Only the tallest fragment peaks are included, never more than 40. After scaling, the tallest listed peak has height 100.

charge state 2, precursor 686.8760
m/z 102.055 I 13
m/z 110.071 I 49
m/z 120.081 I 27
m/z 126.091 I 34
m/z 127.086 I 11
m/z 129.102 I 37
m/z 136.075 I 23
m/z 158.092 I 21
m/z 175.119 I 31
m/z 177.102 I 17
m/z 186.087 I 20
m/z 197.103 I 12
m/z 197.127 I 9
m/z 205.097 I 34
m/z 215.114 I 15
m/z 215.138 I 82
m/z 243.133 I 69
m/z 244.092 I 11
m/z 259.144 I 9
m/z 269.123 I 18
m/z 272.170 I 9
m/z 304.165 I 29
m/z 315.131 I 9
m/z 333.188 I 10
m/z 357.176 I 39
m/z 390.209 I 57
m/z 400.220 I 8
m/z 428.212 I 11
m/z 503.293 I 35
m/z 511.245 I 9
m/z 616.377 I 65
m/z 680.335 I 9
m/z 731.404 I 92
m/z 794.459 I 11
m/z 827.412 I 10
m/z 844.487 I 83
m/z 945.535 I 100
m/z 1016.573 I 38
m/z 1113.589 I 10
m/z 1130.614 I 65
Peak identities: 102.055 = E immonium; 158.092 = y1-NH3; 175.119 = y1; 186.087 = internal-NA; 215.138 = a2; 243.133 = b2; 244.092 = internal-EN; 315.131 = internal-ENA; 333.188 = y3; 357.176 = b3; 390.209 = y4; 400.220 = a4; 428.212 = b4; 503.293 = y5; 511.245 = b5-H2O; 616.377 = y6; 731.404 = y7; 844.487 = y8; 945.535 = y9; 1016.573 = y10; 1113.589 = y11-NH3; 1130.614 = y11
ID: LENATLDLLGSAR [high, 99%]
Calculated mass: 1371.7358 Da; Mass error: +1.2 ppm; Explained intensity: 71%; Bond coverage: 10 of 12; Taxon: Streptomyces coelicolor; Precursor neutral mass: 1371.737 Da

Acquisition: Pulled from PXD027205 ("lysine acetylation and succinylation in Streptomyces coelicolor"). Sample: Streptomyces coelicolor. Sample details: strain: M145; material: mycelium cells; medium: TSB with 50 mM glucose; time: log phase, 2 days. Digestion enzyme: trypsin. Instrument and fragmentation method: Q Exactive HF-X, HCD.